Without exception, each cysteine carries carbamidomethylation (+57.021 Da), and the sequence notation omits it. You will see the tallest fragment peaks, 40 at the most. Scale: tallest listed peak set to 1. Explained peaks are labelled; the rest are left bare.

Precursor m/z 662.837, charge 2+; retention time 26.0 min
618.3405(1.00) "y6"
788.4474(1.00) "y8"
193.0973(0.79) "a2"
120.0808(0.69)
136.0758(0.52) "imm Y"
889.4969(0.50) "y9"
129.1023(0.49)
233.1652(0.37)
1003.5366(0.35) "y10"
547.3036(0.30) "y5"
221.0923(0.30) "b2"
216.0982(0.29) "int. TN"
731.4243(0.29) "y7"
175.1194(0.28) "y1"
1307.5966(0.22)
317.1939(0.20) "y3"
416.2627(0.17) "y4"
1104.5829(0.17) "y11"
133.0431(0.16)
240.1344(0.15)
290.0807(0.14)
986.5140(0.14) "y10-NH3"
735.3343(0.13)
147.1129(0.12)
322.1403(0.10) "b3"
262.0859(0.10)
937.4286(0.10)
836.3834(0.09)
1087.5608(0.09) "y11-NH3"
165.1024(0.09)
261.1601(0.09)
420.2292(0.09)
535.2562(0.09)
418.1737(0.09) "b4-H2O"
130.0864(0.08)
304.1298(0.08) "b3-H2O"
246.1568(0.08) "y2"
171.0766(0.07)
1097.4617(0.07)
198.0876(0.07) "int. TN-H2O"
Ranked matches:
1. GYTNTGIAMVAAR (confidence 99%)
Mods: none
Chemical formula: C56H93N17O18S
Calculated mass: 1323.6605 Da
Matched intensity: 67%
Bonds covered: 11 of 12
Residues whose order the peaks leave open: G1-Y2
Apparently also in the isolation window: IFCEKPLCTTAEDCLK/3 at m/z 662.31, with y1 147.1129, b2 261.1601, y3 420.2292, y4 535.2562, y6 735.3343, y7 836.3834, y8 937.4286, y9 1097.4617, y11 1307.5966

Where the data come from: The protease used was trypsin. Data were collected with HCD fragmentation on Q Exactive HF.